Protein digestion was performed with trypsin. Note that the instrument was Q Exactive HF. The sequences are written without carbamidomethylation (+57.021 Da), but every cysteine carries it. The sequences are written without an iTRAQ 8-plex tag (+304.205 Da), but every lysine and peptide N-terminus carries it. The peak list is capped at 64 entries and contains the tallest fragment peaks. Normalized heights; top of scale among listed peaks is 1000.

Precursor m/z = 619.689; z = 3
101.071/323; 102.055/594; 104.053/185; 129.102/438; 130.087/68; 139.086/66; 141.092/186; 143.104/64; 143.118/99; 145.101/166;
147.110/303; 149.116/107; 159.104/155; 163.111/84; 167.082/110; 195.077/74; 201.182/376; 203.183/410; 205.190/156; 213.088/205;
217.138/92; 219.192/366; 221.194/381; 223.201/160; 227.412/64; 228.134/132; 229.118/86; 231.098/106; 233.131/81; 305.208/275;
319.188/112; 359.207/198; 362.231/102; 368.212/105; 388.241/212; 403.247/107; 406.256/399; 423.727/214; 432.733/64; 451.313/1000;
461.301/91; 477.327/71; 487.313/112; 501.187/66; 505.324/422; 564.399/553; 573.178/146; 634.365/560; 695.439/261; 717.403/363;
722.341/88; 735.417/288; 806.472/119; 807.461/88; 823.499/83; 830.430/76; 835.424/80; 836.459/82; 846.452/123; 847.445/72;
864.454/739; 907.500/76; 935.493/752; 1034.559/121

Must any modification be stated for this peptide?
The answer is no.

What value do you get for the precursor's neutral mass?
Using (m/z − 1.00728) × 3, the mass is 1856.045 Da.

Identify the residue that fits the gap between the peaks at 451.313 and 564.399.
The spacing comes out at 113.086. That corresponds to leucine or isoleucine (L/I), residue mass 113.084.

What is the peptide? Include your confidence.
TVETEAVQMLK
Estimated probability: 99%
Lower-ranked matches: none found

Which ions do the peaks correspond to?
imm(Q) (101.071) | imm(E) (102.055) | imm(M) (104.053) | int(VQ) (228.134) | int(VE) (229.118) | int(ET) (231.098) | cleaved tag (305.208) | b1 (406.256) | y1 (451.313) | a2 (477.327) | b2-H2O (487.313) | b2 (505.324) | y2 (564.399) | b3 (634.365) | y3 (695.439) | b4-H2O (717.403) | b4 (735.417) | y4-NH3 (806.472) | y4 (823.499) | a5 (836.459) | b5-H2O (846.452) | b5 (864.454) | a6 (907.500) | b6 (935.493) | b7 (1034.559)